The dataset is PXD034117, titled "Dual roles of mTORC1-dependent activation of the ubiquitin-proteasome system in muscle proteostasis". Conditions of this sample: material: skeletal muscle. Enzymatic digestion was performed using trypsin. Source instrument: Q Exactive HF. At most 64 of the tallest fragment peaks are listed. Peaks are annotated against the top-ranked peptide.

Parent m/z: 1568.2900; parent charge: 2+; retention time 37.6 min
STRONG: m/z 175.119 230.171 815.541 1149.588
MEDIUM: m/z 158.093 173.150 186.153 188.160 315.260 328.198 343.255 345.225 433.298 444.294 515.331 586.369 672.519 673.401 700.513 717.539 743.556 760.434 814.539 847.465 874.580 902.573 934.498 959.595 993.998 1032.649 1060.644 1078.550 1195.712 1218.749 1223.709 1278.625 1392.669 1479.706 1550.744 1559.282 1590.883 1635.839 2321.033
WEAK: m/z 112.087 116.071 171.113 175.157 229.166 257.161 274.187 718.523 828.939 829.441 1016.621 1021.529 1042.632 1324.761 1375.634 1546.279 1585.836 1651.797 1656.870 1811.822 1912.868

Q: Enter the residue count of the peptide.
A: Peptide length = 27 residues.

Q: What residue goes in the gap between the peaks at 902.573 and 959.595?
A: The peaks are 57.022 apart, matching glycine (G) with residue mass 57.021.

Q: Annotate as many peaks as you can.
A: y1 at 175.119, y2 at 274.187, y3 at 345.225, y4 at 444.294, y5 at 515.331, y6 at 586.369, y7 at 673.401, y8 at 760.434, y9 at 847.465, y10 at 934.498, y11 at 1021.529, y12 at 1078.550, y13 at 1149.588, y14 at 1278.625, y15 at 1392.669, y16 at 1479.706, y17 at 1550.744, y18 at 1651.797, y19 at 1811.822, y20 at 1912.868, y24 at 2321.033, b1 at 343.255, b2 at 700.513, b3 at 815.541, b4 at 902.573, b5 at 959.595, b6 at 1060.644, b7 at 1223.709, b8 at 1324.761, b10 at 1585.836, b11 at 1656.870, b14²⁺ at 993.998, y1-NH3 at 158.093, y2-NH3 at 257.161, y3-NH3 at 328.198, b6-H2O at 1042.632, a1 at 315.260, a2 at 672.519, a4 at 874.580, a6 at 1032.649, a7 at 1195.712, prec-H2O²⁺ at 1559.282, AV internal at 171.113, R-NH3 immonium at 112.087, tag ion at 230.171

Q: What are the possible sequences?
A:
* (tmt)-LK(tmt)DSGTYTC(cam)TASNEAGSSSSSAAVAVR, firm, 99%